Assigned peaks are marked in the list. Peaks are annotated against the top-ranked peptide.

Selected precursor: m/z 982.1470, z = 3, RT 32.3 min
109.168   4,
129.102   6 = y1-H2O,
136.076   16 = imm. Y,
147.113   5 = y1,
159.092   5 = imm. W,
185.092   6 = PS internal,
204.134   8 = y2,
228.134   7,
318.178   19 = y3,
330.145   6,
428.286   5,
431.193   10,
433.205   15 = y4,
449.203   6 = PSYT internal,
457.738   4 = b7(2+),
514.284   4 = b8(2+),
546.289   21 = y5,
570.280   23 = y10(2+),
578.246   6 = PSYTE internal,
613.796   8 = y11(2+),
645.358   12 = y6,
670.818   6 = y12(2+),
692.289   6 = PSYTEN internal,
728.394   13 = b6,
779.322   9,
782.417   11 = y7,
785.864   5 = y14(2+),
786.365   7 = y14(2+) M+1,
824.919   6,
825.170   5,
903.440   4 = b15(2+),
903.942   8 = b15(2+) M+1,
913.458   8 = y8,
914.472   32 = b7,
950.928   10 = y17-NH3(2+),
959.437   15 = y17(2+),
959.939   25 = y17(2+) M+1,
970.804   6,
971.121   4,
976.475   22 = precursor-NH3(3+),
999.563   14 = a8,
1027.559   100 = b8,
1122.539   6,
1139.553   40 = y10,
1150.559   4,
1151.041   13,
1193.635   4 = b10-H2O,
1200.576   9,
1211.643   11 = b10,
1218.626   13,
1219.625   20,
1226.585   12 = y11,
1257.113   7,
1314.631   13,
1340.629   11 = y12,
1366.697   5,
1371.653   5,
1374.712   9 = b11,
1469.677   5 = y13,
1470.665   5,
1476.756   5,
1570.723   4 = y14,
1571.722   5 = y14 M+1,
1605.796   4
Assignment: TVIREEWLPSYTENSPEMHVLDNGK [99%]
Formula: C129H198N34O43S | Backbone bonds with an ion: 17 of 24 | Source protein: Dipeptidyl-peptidase IV (Celly_3275, F0RF75) | Location: 285-309 | Taxon: Cellulophaga lytica | Observed mass: 2943.419 Da

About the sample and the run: The study's record names Cellulophaga lytica and Pseudosulfitobacter pseudonitzschiae. Recorded for this sample: material: cells from agar colonies; medium: RMAR agar (1.2% agar). Protein digestion was performed with trypsin. Data were collected with HCD fragmentation on Orbitrap Exploris 480.